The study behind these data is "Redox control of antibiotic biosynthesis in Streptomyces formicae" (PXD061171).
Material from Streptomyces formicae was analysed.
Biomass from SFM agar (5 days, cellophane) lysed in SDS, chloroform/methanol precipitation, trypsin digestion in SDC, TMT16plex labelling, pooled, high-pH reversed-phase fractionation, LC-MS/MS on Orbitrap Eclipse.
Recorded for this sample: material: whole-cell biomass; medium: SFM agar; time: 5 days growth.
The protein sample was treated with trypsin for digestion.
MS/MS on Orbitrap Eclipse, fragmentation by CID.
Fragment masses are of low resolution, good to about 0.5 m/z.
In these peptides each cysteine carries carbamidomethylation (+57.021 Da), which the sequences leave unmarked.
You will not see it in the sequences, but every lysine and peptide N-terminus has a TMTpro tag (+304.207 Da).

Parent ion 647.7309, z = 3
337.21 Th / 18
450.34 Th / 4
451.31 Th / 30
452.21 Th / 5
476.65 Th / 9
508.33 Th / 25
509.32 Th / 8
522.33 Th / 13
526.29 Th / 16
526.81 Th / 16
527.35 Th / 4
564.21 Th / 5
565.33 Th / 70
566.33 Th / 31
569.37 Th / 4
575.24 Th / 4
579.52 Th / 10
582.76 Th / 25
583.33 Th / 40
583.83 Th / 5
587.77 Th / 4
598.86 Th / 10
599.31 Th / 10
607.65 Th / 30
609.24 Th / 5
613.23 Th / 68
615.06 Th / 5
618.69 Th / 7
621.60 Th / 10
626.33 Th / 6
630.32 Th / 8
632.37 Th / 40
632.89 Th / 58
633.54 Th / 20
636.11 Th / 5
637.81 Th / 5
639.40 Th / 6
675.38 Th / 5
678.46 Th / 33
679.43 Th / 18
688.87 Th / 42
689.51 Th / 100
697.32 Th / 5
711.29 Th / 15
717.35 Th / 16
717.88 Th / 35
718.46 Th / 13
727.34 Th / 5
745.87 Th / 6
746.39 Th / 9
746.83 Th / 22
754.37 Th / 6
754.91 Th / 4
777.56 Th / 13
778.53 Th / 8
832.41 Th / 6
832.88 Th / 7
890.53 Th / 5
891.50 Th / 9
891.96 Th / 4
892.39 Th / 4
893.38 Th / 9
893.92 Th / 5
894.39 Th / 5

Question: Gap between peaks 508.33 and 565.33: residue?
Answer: The residue mass of glycine (G) is 57.02, which matches the gap of 57.00.

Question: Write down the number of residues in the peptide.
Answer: 14 amino acid residues.

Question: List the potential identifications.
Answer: {"DVAHGPAVLVLGGK": 0.99}

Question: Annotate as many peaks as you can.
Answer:
- 451.31: y1
- 452.21: y1 13C
- 476.65: b7^2+
- 508.33: y2
- 509.32: y2 13C
- 526.29: b8^2+
- 565.33: y3
- 566.33: y3 13C
- 579.52: y9^2+
- 583.33: b9^2+
- 607.65: y10^2+
- 632.37: b10^2+
- 678.46: y4
- 679.43: y4 13C
- 688.87: b11^2+
- 717.88: b12^2+
- 727.34: b4
- 746.39: b13^2+
- 777.56: y5
- 890.53: y6